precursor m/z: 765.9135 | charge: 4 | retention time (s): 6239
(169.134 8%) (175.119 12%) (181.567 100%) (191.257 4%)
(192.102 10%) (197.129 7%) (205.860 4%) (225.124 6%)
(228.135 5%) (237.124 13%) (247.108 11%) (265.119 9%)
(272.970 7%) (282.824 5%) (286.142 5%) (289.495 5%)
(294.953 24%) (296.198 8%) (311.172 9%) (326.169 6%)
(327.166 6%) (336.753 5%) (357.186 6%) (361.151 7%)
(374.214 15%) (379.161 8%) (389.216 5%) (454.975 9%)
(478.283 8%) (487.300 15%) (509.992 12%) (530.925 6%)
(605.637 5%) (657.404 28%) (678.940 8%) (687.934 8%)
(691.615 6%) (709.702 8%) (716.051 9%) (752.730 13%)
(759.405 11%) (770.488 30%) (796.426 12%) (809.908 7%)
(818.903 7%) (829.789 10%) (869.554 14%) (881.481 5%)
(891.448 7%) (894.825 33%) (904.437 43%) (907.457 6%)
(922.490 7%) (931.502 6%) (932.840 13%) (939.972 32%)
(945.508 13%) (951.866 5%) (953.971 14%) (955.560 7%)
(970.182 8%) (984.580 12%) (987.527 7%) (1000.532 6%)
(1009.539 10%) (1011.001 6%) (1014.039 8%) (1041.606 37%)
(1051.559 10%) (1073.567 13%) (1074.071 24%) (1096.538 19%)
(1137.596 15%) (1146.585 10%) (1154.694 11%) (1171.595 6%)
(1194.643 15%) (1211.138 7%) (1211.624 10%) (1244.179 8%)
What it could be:
#1 YTNPVVIQGAGAGAAVT(ph)AAGVLGDVIKIAQR (prob. 0.80)
Neutral mass: 3059.625 Da
Peak labels: {"y1": 175.12, "AGV internal": 228.14, "a2": 237.12, "b2-H2O": 247.11, "b2": 265.12, "PVV internal": 296.20, "NPV internal": 311.17, "y3-NH3": 357.19, "b3-H2O": 361.15, "y3": 374.21, "b3": 379.16, "y4": 487.30, "y23 3+": 716.05, "y15 2+": 796.43, "y17 2+": 881.48, "y28 3+": 894.83, "y29 3+": 932.84, "y19 2+": 945.51, "y21-H2O 2+": 1000.53, "y21 2+": 1009.54, "y23 2+": 1073.57, "y23 2+ M+1": 1074.07, "y24 2+": 1137.60, "b12": 1171.60}

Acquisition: Sample species: Saccharomyces cerevisiae. Digestion was done with trypsin. Instrument: Orbitrap Eclipse, HCD.